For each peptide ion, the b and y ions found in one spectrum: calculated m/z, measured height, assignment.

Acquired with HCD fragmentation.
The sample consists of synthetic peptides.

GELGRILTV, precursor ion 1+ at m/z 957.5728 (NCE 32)
[187.0713,48][b2] [300.1554,143][b3] [357.1768,111][b4] [513.2780,587][b5]
[626.3621,111][b6] [739.4461,127][b7] [771.5087,999][y7] [840.4938,174][b8]

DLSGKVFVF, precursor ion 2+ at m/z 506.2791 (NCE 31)
[166.0863,999][y1] [229.1183,490][b2] [265.1547,150][y2] [316.1503,70][b3]
[373.1718,20][b4] [392.2236,10][y7++] [412.2231,10][y3] [501.2667,90][b5]
[511.2915,20][y4] [600.3351,230][b6] [696.4079,140][y6] [747.4036,519][b7]
[783.4399,719][y7] [846.4720,220][b8]

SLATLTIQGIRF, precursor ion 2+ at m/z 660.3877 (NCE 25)
[166.0863,10][y1] [201.1234,460][b2] [272.1605,260][b3] [322.1874,320][y2]
[373.2082,260][b4] [435.2714,70][y3] [474.2873,60][y8++] [486.2922,120][b5]
[492.2929,390][y4] [524.8111,70][y9++] [560.3297,110][y10++] [577.8482,110][b11++]
[587.3399,90][b6] [620.3515,500][y5] [700.4240,30][b7] [733.4355,370][y6]
[828.4825,30][b8] [834.4832,999][y7] [885.5040,30][b9] [947.5673,410][y8]
[998.5881,30][b10] [1048.6150,400][y9] [1119.6521,410][y10]

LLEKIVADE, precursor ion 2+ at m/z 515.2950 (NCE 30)
[148.0604,679][y1] [227.1754,480][b2] [263.0874,609][y2] [334.1245,140][y3]
[433.1929,70][y4] [441.7684,30][b8++] [484.3130,180][b4] [546.2770,50][y5]
[597.3970,200][b5] [674.3719,220][y6] [696.4655,210][b6] [767.5026,240][b7]
[803.4146,999][y7] [882.5295,210][b8] [916.4986,340][y8]

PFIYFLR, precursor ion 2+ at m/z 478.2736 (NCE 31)
[175.1190,160][y1] [245.1284,539][b2] [288.2030,40][y2] [358.2125,60][b3]
[435.2714,130][y3] [598.3348,659][y4] [711.4188,999][y5] [858.4872,739][y6]

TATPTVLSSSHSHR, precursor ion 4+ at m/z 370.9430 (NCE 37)
[156.5926,10][y2++] [173.0921,519][b2] [175.1190,799][y1] [200.1086,40][y3++]
[268.6380,440][y4++] [274.1397,320][b3] [312.1779,190][y2] [355.6701,260][y6++]
[399.2099,999][y3] [436.2177,150][b13+++] [455.7281,80][y8++] [472.2402,40][b5]
[536.2688,420][y4] [623.3008,390][y5] [710.3329,310][y6] [797.3649,400][y7]
[910.4490,70][y8]

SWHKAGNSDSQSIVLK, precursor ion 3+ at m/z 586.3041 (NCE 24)
[147.1128,108][y1] [260.1969,122][y2] [274.1186,283][b2] [359.2653,54][y3]
[387.7396,27][y7++] [391.1906,40][b7++] [411.1775,67][b3] [434.7067,54][b8++]
[472.3493,27][y4] [492.2201,257][b9++] [535.7361,81][b10++] [559.3813,135][y5]
[574.3013,13][y11++] [599.7654,67][b11++] [609.8199,27][y12++] [610.3096,27][b5]
[643.2814,95][b12++] [673.8674,175][y13++] [687.4399,81][y6] [699.8235,95][b13++]
[742.3968,999][y14++] [749.3577,149][b14++] [774.4720,175][y7] [781.3740,40][b7]
[805.8997,54][b15++] [889.4989,67][y8] [976.5309,54][y9] [983.4330,27][b9]
[1218.6324,27][y12]

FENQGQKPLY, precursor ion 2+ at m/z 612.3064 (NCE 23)
[182.0812,549][y1] [277.1183,869][b2] [295.1652,100][y2] [391.1612,250][b3]
[392.2180,869][y3] [416.7010,10][b7++] [417.2294,20][y7++] [465.2274,130][b8++]
[474.2509,559][y8++] [519.2198,380][b4] [520.3130,539][y4] [521.7695,500][b9++]
[538.7722,100][y9++] [576.2413,100][b5] [648.3715,140][y5] [704.2998,430][b6]
[705.3930,889][y6] [832.3948,370][b7] [833.4516,250][y7] [929.4476,80][b8]
[947.4945,999][y8] [1042.5316,340][b9] [1076.5371,110][y9]

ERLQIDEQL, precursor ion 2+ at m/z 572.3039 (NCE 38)
[132.1019,170][y1] [260.1605,40][y2] [264.1505,20][b4++] [286.1510,130][b2]
[399.2350,70][b3] [527.2936,509][b4] [640.3777,200][b5] [755.4046,999][b6]
[884.4472,360][b7] [1012.5058,90][b8]